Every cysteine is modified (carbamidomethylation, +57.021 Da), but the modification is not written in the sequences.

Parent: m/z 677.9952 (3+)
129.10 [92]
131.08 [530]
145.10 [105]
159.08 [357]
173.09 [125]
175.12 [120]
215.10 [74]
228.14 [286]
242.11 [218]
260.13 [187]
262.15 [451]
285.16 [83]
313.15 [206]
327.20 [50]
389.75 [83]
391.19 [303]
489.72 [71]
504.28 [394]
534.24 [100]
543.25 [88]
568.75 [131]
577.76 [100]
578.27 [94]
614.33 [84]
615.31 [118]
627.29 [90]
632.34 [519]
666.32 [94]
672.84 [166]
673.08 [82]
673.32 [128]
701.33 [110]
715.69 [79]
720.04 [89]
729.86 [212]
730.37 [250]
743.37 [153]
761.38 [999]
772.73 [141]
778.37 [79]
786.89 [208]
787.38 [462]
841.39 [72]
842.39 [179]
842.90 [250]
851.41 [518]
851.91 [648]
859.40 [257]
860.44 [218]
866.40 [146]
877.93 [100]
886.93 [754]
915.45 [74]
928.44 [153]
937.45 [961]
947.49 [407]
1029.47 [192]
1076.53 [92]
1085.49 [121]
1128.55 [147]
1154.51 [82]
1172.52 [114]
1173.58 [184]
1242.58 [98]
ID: SATAQN(deam)REPESVEQLESR
Conf.: high, 85%
Also possible: SATAQ(deam)NREPESVEQLESR (very low, 15%)
PTMs: deamidation on N6
Chemical formula: C81H134N26O35
Matched intensity: 79%
Bonds covered: 15 of 17
From protein: Sorting nexin-8 (SNX8, Q9Y5X2)
Organism: Homo sapiens
Observed mass: 2030.964 Da
Annotation (best match): 131.08 -> a2 | 145.10 -> int(AT-CO) | 159.08 -> b2 | 173.09 -> int(AT) | 175.12 -> y1 | 242.11 -> b3-H2O | 260.13 -> b3 | 262.15 -> y2 | 313.15 -> b4-H2O | 391.19 -> y3 | 504.28 -> y4 | 534.24 -> b10-H2O^2 | 543.25 -> b10^2 | 577.76 -> b11-H2O^2 | 614.33 -> y5-H2O | 615.31 -> y5-NH3 | 627.29 -> b12-H2O^2 | 632.34 -> y5 | 729.86 -> y12^2 | 730.37 -> y12^2 isotope | 743.37 -> y6-H2O | 761.38 -> y6 | 778.37 -> y13-H2O^2 | 787.38 -> y13^2 | 841.39 -> b8-H2O | 842.39 -> y14-H2O^2 | 842.90 -> y14-NH3^2 | 851.41 -> y14^2 | 851.91 -> y14^2 isotope | 859.40 -> b8 | 877.93 -> y15-H2O^2 | 886.93 -> y15^2 | 928.44 -> y16-H2O^2 | 937.45 -> y16^2 | 947.49 -> y8 | 1076.53 -> y9 | 1085.49 -> b10 | 1154.51 -> b11-H2O | 1172.52 -> b11 | 1173.58 -> y10

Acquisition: The origin of the sample is Homo sapiens. Peptide fragmentation: HCD.